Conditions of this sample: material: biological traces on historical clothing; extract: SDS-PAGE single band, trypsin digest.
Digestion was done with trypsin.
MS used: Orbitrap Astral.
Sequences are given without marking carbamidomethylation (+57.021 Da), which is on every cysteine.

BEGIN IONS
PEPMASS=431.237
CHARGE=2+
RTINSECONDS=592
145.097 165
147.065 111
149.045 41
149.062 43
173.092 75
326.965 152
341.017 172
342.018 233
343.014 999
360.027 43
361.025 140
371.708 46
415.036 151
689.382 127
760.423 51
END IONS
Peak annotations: 689.382 y6, 760.423 y7 +A, 173.092 b2 +TA, 371.708 y7-H2O++, 145.097 a2
Best candidate: TATEQIAK (70%)
Measured neutral mass: 860.459 Da